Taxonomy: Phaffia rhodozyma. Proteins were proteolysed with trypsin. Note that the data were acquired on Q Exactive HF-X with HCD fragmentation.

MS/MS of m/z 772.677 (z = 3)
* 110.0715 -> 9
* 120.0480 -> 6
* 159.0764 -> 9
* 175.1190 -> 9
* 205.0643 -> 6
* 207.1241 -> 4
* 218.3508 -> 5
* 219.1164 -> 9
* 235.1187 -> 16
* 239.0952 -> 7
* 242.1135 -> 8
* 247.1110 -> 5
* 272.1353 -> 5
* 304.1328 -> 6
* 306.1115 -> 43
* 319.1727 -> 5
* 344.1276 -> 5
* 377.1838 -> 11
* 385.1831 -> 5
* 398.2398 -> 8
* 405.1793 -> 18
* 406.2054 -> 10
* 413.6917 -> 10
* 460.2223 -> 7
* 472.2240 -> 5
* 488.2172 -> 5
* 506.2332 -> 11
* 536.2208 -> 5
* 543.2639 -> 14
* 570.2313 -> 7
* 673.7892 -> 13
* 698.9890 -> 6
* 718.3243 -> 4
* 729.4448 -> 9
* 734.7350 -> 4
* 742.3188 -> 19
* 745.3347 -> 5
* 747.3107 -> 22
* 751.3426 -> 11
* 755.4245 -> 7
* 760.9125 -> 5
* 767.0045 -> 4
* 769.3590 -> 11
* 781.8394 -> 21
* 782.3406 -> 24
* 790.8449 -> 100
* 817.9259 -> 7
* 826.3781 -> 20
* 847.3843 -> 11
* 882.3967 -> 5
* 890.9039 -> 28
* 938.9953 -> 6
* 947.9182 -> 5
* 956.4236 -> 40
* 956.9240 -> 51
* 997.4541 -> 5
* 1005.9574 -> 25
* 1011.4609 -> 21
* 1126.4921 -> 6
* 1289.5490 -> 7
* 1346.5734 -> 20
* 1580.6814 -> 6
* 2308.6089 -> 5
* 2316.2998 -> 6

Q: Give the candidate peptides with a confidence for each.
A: TGM[+15.9949]VMSLPHGYDGQGPEHSSGR
Confidence in the match: 99%

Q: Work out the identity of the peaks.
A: y(1) at 175.12 | y(3) at 319.17 | y(4) at 406.21 | y(5) at 543.26 | y(5) 2+ at 272.14 | y(7) at 769.36 | y(7) 2+ at 385.18 | y(8) at 826.38 | y(8) 2+ at 413.69 | y(10) at 1011.46 | y(10) 2+ at 506.23 | y(11) at 1126.49 | y(12) at 1289.55 | y(13) at 1346.57 | y(13) 2+ at 673.79 | y(14) 2+ at 742.32 | y(15) at 1580.68 | y(15) 2+ at 790.84 | y(16) 2+ at 847.38 | y(17) 2+ at 890.90 | y(18) 2+ at 956.42 | y(19) 2+ at 1005.96 | b(2) at 159.08 | b(3) at 306.11 | b(4) at 405.18 | b(5) at 536.22 | y(7)-H2O at 751.34 | y(15)-H2O 2+ at 781.84 | y(17)-NH3 2+ at 882.40 | y(18)-NH3 2+ at 947.92 | b(3)-CH4SO at 242.11 | b(5)-CH4SO at 472.22 | b(7)-H2O at 718.32 | a(4) at 377.18 | p-NH3 3+ at 767.00 | internal-GM[+15.9949] at 205.06 | internal-PH-CO at 207.12 | internal-M[+15.9949]V-CO at 219.12 | internal-PH at 235.12 | internal-M[+15.9949]V at 247.11 | internal-GM[+15.9949]V at 304.13 | internal-PHGYD at 570.23 | immonium H at 110.07 | y(15)-H2O 2+ isotope at 782.34 | y(18) 2+ isotope at 956.92

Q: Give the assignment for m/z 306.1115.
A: Peak at m/z 306.1115, assigned b(3): the first 3 residues (TGM), charge 1+.

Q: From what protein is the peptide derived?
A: 2-oxoglutarate dehydrogenase, mitochondrial (A0A0F7SJU1), residues 765 to 786.

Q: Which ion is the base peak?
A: The peak at m/z 790.8449 is assigned to y(15) 2+, which represents the last 15 residues (PHGYDGQGPEHSSGR), charge 2+.

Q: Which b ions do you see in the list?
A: b2, b3, b4 and b5.